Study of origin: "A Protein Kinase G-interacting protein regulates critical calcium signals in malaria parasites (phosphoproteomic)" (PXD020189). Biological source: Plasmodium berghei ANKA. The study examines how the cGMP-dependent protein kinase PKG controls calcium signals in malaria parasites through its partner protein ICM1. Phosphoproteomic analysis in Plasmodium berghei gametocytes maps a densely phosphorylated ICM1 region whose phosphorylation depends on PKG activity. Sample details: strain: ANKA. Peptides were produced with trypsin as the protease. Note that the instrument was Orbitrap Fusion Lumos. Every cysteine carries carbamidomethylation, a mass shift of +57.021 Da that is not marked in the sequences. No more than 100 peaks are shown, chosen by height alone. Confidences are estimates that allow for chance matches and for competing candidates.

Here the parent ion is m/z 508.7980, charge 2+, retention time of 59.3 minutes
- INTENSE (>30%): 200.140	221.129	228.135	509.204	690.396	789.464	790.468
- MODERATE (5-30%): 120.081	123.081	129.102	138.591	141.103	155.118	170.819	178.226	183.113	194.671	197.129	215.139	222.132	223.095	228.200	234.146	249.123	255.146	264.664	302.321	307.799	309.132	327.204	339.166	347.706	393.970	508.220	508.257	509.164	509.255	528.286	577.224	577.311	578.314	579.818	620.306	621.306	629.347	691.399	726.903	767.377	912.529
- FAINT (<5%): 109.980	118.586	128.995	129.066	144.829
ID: NIVLSAFPR - good
Share of listed intensity explained: 50%
Cleavages seen: 3 of 8
Protein's organism: Plasmodium berghei
Measured neutral mass: 1015.581 Da
Order not fixed by the main ion series: N1-I2, S5-R9
Fragment matches: [(120.081, "imm. F"), (200.140, "a(2)"), (228.135, "b(2)"), (255.146, "y(2)-NH3"), (327.204, "b(3)"), (577.311, "y(5)"), (578.314, "y(5) 13C"), (690.396, "y(6)"), (691.399, "y(6) 13C"), (789.464, "y(7)"), (790.468, "y(7) 13C")]